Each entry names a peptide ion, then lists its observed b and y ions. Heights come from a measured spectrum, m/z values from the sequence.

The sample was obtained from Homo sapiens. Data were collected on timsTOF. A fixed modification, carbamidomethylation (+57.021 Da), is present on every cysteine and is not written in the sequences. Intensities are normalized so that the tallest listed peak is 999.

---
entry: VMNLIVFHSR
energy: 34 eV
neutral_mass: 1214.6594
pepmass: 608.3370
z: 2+
mz: [231.116, 345.159, 399.210, 458.243, 546.278, 571.327, 645.347, 670.396, 758.431, 871.515, 954.523, 985.558, 1116.598]
RelativeIntensity: [88, 437, 315, 397, 684, 244, 999, 165, 902, 272, 88, 386, 284]
assignment: ["b(2)", "b(3)", "y(3)", "b(4)", "y(4)", "b(5)", "y(5)", "b(6)", "y(6)", "y(7)", "b(8)", "y(8)", "y(9)"]

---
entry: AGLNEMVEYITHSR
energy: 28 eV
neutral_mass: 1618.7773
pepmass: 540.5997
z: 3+
mz: [307.174, 356.193, 388.706, 399.210, 453.227, 485.235, 500.258, 502.762, 568.282, 613.342, 632.803, 689.825, 746.367, 774.877, 776.405, 905.448, 1004.516, 1135.556, 1221.582]
RelativeIntensity: [597, 364, 422, 771, 495, 882, 999, 446, 446, 956, 446, 902, 558, 543, 407, 863, 213, 306, 281]
assignment: ["y(5)(2+)", "b(4)", "y(6)(2+)", "y(3)", "y(7)(2+)", "b(5)", "y(4)", "y(8)(2+)", "y(9)(2+)", "y(5)", "y(10)(2+)", "y(11)(2+)", "y(12)(2+)", "y(13)(2+)", "y(6)", "y(7)", "y(8)", "y(9)", "b(11)"]

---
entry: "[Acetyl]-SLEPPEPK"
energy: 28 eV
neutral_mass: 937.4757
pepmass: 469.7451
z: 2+
mz: [469.229, 470.261, 567.314, 696.356, 792.377, 809.440]
RelativeIntensity: [597, 300, 999, 528, 116, 96]
assignment: ["b(4)", "y(4)", "y(5)", "y(6)", "b(7)", "y(7)"]

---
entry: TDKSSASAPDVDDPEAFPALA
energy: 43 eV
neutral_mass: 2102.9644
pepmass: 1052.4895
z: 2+
mz: [345.177, 371.229, 518.297, 590.278, 677.310, 748.347, 815.430, 930.457, 1059.495, 1174.522, 1289.549, 1356.632, 1427.669, 1586.682]
RelativeIntensity: [788, 798, 312, 403, 678, 980, 312, 999, 568, 687, 394, 367, 596, 614]
assignment: ["b(3)", "y(4)", "y(5)", "b(6)", "b(7)", "b(8)", "y(8)", "y(9)", "b(11)", "b(12)", "b(13)", "y(13)", "y(14)", "b(16)"]

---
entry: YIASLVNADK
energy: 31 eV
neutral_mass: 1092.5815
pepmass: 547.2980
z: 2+
mz: [262.140, 277.155, 333.177, 435.224, 447.220, 546.288, 548.308, 659.372, 746.404, 817.441, 832.456, 930.525]
RelativeIntensity: [224, 194, 177, 138, 111, 94, 317, 113, 241, 999, 179, 264]
assignment: ["y(2)", "b(2)", "y(3)", "b(4)", "y(4)", "y(5)", "b(5)", "y(6)", "y(7)", "y(8)", "b(8)", "y(9)"]

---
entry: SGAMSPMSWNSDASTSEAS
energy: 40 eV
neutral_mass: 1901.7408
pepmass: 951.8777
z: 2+
mz: [347.138, 393.162, 434.170, 494.209, 581.241, 662.264, 749.296, 854.337, 935.375, 1136.450, 1154.460, 1322.514, 1469.585]
RelativeIntensity: [806, 999, 532, 477, 752, 651, 742, 834, 513, 825, 504, 632, 522]
assignment: ["b(4)", "y(4)", "b(5)", "y(5)", "y(6)", "b(7)", "b(8)", "y(9)", "b(9)", "b(11)", "y(11)", "b(13)", "y(14)"]